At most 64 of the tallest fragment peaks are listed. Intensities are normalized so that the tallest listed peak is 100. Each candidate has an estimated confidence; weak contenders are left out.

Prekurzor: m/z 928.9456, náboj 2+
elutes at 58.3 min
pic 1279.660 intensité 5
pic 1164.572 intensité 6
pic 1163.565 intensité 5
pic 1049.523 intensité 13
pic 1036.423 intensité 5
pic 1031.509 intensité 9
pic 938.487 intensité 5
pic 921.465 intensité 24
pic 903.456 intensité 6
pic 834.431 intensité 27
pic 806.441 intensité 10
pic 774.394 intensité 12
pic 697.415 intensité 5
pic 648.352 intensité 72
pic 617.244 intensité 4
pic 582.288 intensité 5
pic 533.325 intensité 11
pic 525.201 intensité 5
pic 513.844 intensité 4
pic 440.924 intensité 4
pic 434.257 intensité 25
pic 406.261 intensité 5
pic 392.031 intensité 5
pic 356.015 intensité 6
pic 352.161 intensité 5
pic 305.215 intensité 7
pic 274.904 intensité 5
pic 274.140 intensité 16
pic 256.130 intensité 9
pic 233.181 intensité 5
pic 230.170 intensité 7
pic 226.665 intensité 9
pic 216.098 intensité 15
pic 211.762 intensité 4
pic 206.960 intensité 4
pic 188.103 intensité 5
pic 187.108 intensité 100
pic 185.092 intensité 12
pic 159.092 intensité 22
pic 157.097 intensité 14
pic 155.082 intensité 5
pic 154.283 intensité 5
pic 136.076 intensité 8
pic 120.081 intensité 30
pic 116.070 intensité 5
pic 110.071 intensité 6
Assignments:
ion	m/z
y2	187.11
y3	274.14
b1	434.26
b2	533.33
b3	648.35
b4	834.43
b5	921.47
b6	1049.52
b7	1163.57
y3-H2O	256.13
b5-H2O	903.46
b6-H2O	1031.51
a1	406.26
a4	806.44
internal SP-CO	157.10
internal SP	185.09
internal SQ-CO	188.10
internal SQ	216.10
Imm-F	120.08
Imm-W	159.09
tag ion	305.22
b7 isotope	1164.57
Candidate sequences: {"[TMTpro]-EVDWSQNTATFSPA": "firm"}
Chemical formula: C76[13C]7H122N18[15N]2O28 | Mass error: -7.9 ppm | Share of listed intensity explained: 77% | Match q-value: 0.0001 | Source protein: Glucosamine 6-phosphate N-acetyltransferase (GNPNAT1, Q96EK6) | Position in protein: 16-29 | Neutral mass: 1855.877 Da

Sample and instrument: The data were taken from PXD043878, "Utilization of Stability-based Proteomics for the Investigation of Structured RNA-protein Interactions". The specimen is from Homo sapiens. Conditions of this sample: strain: LNCaP; material: nuclear lysate. Digestion of the proteins employed trypsin. Peptides were fragmented with HCD and the spectra were recorded on Orbitrap Exploris 480.